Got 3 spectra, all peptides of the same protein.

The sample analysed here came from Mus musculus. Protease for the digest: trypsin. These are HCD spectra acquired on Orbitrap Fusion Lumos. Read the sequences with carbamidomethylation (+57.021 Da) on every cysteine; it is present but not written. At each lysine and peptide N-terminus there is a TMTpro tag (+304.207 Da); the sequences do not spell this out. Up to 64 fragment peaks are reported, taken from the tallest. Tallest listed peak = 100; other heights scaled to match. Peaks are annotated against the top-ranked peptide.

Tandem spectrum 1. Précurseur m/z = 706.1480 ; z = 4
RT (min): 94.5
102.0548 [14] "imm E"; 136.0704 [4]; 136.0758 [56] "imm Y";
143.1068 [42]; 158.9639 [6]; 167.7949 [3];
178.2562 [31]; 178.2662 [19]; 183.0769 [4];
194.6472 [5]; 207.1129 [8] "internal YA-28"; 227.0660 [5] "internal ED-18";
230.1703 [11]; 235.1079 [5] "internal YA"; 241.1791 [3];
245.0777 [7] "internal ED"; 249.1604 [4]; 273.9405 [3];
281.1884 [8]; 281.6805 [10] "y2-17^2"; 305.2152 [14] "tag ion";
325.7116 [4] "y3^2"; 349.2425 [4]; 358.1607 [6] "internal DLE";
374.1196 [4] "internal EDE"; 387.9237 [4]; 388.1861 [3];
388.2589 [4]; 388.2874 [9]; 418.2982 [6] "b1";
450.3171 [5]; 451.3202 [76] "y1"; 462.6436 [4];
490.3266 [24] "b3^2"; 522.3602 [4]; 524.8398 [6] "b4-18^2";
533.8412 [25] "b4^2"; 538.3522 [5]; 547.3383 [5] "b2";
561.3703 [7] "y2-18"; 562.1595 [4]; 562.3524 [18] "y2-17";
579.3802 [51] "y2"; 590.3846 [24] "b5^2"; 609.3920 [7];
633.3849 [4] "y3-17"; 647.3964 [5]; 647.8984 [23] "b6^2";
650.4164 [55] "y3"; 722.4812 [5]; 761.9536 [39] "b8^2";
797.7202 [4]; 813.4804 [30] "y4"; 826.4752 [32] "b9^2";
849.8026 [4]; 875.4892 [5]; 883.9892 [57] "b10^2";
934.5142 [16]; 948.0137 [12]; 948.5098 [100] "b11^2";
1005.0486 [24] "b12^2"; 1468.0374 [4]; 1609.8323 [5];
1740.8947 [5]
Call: LEKSIDDLEDELYAQK, 99%

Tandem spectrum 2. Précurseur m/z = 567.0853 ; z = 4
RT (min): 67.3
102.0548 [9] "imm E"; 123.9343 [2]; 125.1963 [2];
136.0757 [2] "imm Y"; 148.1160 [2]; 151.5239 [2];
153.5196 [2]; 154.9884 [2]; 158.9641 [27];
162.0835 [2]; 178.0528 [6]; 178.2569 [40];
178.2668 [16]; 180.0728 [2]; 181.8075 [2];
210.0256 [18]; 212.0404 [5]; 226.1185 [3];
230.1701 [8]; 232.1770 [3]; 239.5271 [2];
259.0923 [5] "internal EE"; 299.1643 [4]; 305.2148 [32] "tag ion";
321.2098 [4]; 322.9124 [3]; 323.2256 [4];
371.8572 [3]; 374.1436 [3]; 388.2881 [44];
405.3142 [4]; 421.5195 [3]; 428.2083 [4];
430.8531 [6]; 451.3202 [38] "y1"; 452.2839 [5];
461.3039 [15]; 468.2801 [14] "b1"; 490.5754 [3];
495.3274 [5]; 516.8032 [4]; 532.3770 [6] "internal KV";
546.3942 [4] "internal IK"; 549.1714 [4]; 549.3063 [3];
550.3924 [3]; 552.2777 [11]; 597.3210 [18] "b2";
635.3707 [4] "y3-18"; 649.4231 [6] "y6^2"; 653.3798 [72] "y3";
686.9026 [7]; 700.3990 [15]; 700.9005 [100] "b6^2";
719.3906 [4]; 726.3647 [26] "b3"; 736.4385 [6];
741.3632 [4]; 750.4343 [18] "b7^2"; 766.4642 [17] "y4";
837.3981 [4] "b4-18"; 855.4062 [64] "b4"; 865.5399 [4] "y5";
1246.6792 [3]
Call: YEEEIKVLSDK, 99%

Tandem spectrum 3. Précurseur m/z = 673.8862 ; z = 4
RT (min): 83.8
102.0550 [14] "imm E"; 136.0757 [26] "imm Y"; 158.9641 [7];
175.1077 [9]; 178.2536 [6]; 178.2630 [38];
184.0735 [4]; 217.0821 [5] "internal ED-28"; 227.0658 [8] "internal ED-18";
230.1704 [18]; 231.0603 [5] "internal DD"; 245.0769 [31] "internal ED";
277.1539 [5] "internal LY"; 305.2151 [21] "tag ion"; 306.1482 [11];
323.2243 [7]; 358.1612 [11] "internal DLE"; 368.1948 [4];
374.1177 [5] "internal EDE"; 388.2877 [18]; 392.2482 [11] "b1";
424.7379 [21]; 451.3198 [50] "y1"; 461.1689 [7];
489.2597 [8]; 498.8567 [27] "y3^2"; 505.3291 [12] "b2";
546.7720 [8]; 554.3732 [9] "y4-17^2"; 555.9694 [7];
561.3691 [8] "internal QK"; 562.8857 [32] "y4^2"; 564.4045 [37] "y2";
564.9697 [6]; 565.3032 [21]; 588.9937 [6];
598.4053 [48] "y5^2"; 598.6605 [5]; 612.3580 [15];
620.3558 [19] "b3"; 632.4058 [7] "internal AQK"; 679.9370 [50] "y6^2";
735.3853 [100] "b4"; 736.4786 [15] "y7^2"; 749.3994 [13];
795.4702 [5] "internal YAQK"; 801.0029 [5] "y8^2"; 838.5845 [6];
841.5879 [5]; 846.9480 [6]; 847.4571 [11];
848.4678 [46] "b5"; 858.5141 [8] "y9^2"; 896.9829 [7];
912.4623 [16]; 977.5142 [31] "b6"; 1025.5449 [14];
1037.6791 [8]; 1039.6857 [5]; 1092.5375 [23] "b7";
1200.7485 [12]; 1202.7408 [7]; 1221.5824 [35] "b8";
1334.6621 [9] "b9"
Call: SIDDLEDELYAQKLK, 99%

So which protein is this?
Tropomyosin alpha-1 chain (Tpm1, P58771).

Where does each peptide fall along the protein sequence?
YEEEIKVLSDK (221-231), LEKSIDDLEDELYAQK (249-264), SIDDLEDELYAQKLK (252-266).

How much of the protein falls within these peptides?
In residues: 29 of 284, or 10%.